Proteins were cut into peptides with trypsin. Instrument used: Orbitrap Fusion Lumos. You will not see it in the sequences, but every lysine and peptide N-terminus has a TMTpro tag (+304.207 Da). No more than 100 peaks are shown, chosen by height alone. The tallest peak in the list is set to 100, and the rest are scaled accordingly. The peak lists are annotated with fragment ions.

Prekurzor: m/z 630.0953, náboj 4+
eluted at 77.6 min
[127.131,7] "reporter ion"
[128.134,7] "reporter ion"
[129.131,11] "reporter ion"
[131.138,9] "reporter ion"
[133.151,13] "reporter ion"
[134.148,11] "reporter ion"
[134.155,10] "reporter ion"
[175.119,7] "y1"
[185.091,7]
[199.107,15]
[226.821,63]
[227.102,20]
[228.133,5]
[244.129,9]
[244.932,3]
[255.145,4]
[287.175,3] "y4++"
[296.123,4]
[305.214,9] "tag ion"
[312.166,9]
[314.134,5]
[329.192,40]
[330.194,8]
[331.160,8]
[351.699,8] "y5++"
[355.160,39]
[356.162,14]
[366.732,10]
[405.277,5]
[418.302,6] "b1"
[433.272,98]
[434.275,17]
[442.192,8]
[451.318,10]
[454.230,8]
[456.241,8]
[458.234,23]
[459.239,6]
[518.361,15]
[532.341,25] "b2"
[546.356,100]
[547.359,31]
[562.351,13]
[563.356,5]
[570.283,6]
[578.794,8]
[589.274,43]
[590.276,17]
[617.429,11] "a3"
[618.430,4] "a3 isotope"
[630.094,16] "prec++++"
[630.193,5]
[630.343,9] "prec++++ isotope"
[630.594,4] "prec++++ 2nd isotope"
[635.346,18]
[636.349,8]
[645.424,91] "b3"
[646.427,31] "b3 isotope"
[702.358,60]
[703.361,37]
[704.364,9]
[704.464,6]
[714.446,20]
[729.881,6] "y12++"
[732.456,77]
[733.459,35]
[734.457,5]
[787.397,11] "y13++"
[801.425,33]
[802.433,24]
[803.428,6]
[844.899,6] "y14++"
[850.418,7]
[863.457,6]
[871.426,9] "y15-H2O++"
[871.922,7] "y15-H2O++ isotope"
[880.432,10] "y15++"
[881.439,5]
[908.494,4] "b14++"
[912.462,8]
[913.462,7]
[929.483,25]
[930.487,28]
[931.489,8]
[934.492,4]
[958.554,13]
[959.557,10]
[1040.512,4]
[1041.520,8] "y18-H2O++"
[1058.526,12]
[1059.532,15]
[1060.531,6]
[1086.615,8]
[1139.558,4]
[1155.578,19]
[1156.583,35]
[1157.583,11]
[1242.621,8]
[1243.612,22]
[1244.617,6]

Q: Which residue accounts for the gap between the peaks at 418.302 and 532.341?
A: Here the gap is 114.039, a match for asparagine (N) with its residue mass of 114.043.

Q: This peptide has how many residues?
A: Residue count: 19.

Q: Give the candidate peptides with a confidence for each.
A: LNLLADDSLADRVDEIRER - confident
Apparently also in the isolation window: QIVSPEQVLMEGPR (3+), giving y3 329.192, y4 458.234, b2 546.356, y5 589.274, y6 702.358, b4 732.456, y7 801.425, y8 929.483, b6 958.554, y9 1058.526, b7 1086.615, y10 1155.578, y11 1242.621